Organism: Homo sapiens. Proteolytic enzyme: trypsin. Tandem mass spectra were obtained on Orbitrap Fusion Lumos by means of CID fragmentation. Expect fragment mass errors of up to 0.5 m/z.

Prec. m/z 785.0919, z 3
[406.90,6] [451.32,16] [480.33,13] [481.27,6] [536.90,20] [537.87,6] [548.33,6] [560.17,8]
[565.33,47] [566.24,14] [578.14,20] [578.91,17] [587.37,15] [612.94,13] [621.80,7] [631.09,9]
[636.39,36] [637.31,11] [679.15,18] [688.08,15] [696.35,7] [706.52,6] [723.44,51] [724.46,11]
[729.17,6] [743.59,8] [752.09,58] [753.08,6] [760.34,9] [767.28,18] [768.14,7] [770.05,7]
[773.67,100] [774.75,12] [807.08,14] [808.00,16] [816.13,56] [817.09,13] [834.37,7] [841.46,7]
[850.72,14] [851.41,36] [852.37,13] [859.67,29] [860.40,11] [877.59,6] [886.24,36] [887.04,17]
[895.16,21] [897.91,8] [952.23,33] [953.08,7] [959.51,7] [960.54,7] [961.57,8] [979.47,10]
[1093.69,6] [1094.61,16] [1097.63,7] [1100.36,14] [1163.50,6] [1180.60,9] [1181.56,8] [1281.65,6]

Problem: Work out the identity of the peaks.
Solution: y1 = 451.32; b6^2 = 480.33; b7^2 = 536.90; y2-NH3 = 548.33; y2 = 565.33; y2 iso1 = 566.24; b8^2 = 587.37; b9-H2O^2 = 621.80; b9^2 = 631.09; y3 = 636.39; y3 iso1 = 637.31; b10^2 = 688.08; y4 = 723.44; y4 iso1 = 724.46; b11^2 = 752.09; b12-H2O^2 = 807.08; b12^2 = 816.13; y5-NH3 = 834.37; y5 = 851.41; y5 iso1 = 852.37; b13^2 = 859.67; b14^2 = 895.16; b15^2 = 952.23; b6 = 959.51; y6-H2O = 961.57; y6 = 979.47; y7 = 1093.69; y8 = 1180.60; y8 iso1 = 1181.56; y9 = 1281.65

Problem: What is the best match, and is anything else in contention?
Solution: [TMTpro]-VTSHTELTSNQQSANK[TMTpro]
Assignment confidence: 99%